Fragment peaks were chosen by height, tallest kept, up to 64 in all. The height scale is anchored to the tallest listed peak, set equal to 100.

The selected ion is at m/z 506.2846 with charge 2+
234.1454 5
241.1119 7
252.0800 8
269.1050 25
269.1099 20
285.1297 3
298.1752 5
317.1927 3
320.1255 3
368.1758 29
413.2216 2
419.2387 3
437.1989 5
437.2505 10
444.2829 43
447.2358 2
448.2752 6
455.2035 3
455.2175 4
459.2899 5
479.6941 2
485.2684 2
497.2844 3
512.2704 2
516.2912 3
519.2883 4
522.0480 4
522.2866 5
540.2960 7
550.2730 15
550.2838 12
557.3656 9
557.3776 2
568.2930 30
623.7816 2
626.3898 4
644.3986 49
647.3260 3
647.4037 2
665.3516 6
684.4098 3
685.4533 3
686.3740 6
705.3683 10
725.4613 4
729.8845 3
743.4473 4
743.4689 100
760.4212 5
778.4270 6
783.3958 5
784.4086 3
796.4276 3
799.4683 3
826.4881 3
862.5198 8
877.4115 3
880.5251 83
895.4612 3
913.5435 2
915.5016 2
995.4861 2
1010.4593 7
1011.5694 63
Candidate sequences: {"MHVSLPISK": "very high"}
Modified residues: none
Formula: C45H78N12O12S
Monoisotopic mass: 1010.5583 Da
Error: -3.6 ppm
Matched intensity: 75%
Backbone bonds with an ion: 7 of 8
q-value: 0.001
Specificity: one end was not made by the enzyme
Order not fixed by the main ion series: S8-K9
Assigned peaks:
234.1454 5 y2
241.1119 7 a2
252.0800 8 n/a
269.1050 25 b2
269.1099 20 n/a
285.1297 3 n/a
298.1752 5 SLP internal
317.1927 3 n/a
320.1255 3 n/a
368.1758 29 b3
413.2216 2 n/a
419.2387 3 n/a
437.1989 5 b4-H2O
437.2505 10 HVSL internal
444.2829 43 y4
447.2358 2 n/a
448.2752 6 n/a
455.2035 3 b4
455.2175 4 n/a
459.2899 5 n/a
479.6941 2 n/a
485.2684 2 n/a
497.2844 3 p-H2O++
512.2704 2 n/a
516.2912 3 n/a
519.2883 4 n/a
522.0480 4 n/a
522.2866 5 n/a
540.2960 7 a5
550.2730 15 n/a
550.2838 12 b5-H2O
557.3656 9 y5
557.3776 2 n/a
568.2930 30 b5
623.7816 2 n/a
626.3898 4 y6-H2O
644.3986 49 y6
647.3260 3 n/a
647.4037 2 n/a
665.3516 6 b6
684.4098 3 n/a
685.4533 3 n/a
686.3740 6 n/a
705.3683 10 n/a
725.4613 4 y7-H2O
729.8845 3 n/a
743.4473 4 n/a
743.4689 100 y7
760.4212 5 b7-H2O
778.4270 6 b7
783.3958 5 n/a
784.4086 3 n/a
796.4276 3 n/a
799.4683 3 n/a
826.4881 3 n/a
862.5198 8 y8-H2O
877.4115 3 n/a
880.5251 83 y8
895.4612 3 n/a
913.5435 2 n/a
915.5016 2 n/a
995.4861 2 n/a
1010.4593 7 n/a
1011.5694 63 p

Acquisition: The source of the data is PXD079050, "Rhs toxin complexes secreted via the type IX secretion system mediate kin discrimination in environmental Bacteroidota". The specimen is from Chryseobacterium nematophagum. Sample details: material: culture supernatant (secreted proteins); time: overnight culture; extract: TCA precipitation. The protease here was trypsin. Note that the instrument was timsTOF HT.